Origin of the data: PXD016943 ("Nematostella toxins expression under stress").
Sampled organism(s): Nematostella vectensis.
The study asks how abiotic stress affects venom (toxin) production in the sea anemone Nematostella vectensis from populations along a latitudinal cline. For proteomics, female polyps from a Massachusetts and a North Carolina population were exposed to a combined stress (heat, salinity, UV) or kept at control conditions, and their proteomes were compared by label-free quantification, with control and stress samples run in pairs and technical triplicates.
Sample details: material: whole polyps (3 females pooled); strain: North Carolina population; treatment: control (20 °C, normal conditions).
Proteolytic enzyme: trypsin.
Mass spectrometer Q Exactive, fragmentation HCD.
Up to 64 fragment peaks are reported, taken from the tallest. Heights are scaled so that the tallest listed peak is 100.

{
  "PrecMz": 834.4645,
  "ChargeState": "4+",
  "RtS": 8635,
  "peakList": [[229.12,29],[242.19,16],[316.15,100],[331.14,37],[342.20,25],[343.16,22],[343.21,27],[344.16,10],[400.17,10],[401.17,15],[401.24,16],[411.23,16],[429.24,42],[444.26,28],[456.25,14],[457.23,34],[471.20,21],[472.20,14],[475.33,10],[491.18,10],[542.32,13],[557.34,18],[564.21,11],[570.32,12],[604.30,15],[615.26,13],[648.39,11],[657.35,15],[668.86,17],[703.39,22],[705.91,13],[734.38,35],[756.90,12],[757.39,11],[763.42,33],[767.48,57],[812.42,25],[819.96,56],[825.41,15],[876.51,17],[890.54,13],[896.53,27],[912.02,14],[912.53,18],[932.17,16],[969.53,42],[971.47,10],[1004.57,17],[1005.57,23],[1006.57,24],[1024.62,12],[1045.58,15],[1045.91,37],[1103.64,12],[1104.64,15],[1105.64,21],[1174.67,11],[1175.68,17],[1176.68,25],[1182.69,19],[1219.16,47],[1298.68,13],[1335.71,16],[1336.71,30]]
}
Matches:
* SIDLLDLKPSTDVDAILDDISAKEPLITPAR | very high
Modified residues: none; Chemical formula: C147H248N36O51; Monoisotopic mass: 3333.7919 Da; Precursor mass error: +11.1 ppm; Backbone bonds with an ion: 21 of 30; Protein: Dynein assembly factor with WD repeat domains 1 (NEMVEDRAFT_v1g237381, A7SN68); Residues whose order the peaks leave open: S1-I2, L7-K8, P9-D12, S21-A22, P25-L26, P29-R31
Assignments: b3 at 316.15, y7 at 767.48, y15^2 at 819.96, y23^2 at 1219.16, y18^2 at 969.53, b4 at 429.24, y29^3+i at 1045.91, internal-DLLD at 457.23, y14^2 at 763.42, internal-ID at 229.12, y4 at 444.26, y8 at 896.53, y3 at 343.21, internal-IDL at 342.20, y11 at 1182.69, y5 at 557.34, y17^2+i at 912.53, y16^2 at 876.51, a4 at 401.24, internal-LK at 242.19, b4-H2O at 411.23, internal-PSTD at 401.17, y29^3 at 1045.58, b6 at 657.35, y17^2 at 912.02, internal-PSTDVD at 615.26, b12 at 1298.68, b5 at 542.32, y13^2 at 705.91, b14^2 at 756.90, y9 at 1024.62, y12^2 at 648.39